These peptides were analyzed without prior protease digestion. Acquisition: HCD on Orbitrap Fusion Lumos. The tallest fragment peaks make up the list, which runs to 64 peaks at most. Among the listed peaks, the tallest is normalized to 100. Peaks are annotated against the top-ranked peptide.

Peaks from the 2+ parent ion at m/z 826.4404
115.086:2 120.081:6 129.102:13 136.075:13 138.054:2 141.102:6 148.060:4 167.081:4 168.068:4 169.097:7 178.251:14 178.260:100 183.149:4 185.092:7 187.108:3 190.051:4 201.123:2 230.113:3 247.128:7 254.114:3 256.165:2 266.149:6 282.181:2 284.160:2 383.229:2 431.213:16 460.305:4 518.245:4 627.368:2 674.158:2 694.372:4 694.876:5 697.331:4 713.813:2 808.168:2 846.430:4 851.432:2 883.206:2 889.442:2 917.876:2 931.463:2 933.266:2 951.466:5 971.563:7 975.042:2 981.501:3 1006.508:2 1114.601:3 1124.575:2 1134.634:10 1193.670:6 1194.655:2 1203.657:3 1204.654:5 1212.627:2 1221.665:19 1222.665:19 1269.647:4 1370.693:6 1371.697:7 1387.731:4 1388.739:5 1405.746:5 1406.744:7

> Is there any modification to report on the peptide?
No, none to report.

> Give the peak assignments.
136.075	immonium Y
141.102	a2
148.060	y1
169.097	b2
247.128	y2
266.149	int PSV-H2O
282.181	b3
284.160	int PSV
383.229	b4
431.213	y4
518.245	y5
694.372	b13-H2O++
694.876	b13-H2O++ isotope
971.563	b9
1134.634	b10
1193.670	a11
1203.657	b11-H2O
1204.654	b11-H2O isotope
1212.627	y10
1221.665	b11
1222.665	b11 isotope
1269.647	y11
1370.693	y12
1371.697	y12 isotope
1387.731	b13-H2O
1388.739	b13-H2O isotope
1405.746	b13
1406.744	b13 isotope

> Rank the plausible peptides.
1. APITGYRIVYSPSVE: near certain, 99%